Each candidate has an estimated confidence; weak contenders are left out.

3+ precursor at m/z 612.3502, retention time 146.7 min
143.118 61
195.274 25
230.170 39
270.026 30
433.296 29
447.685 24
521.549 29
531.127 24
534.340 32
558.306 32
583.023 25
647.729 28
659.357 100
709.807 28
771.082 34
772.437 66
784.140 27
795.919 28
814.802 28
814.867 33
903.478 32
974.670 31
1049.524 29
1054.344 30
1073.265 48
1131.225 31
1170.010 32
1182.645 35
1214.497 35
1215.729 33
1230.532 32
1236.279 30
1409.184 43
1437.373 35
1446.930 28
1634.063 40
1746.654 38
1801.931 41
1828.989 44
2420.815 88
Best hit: (tmt)-VNDTIMVDIATGK(tmt)
Match probability: 99%
Next best: none in contention
PTMs: a TMT 6/10/11-plex tag on the N-terminus and a TMT 6/10/11-plex tag on K13 | Chemical formula: C74[13C]8H141N17[15N]2O25S | Explained intensity: 22% | Bonds covered: 6 of 12 | From protein: 40S ribosomal protein S4 (MGAL_10B081526, A0A8B6FLH7) | Taxon: Mytilus galloprovincialis | Measured neutral mass: 1834.029 Da
Peak assignments:
143.118 61 ?
195.274 25 ?
230.170 39 whole tag
270.026 30 ?
433.296 29 y2
447.685 24 ?
521.549 29 ?
531.127 24 ?
534.340 32 y3
558.306 32 b3
583.023 25 ?
647.729 28 ?
659.357 100 b4
709.807 28 ?
771.082 34 ?
772.437 66 b5
784.140 27 ?
795.919 28 ?
814.802 28 ?
814.867 33 ?
903.478 32 b6
974.670 31 ?
1049.524 29 ?
1054.344 30 ?
1073.265 48 ?
1131.225 31 ?
1170.010 32 ?
1182.645 35 ?
1214.497 35 ?
1215.729 33 ?
1230.532 32 ?
1236.279 30 ?
1409.184 43 ?
1437.373 35 ?
1446.930 28 ?
1634.063 40 ?
1746.654 38 ?
1801.931 41 ?
1828.989 44 ?
2420.815 88 ?

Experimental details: organism=Mytilus galloprovincialis. Sample details: run type: fraction series; material: hemocytes; tmt mix: 5 control and 5 Vibrio splendidus infected pools; fraction: high pH fraction 5. The protease used was trypsin. Mass spectrometer used: LTQ Orbitrap Elite.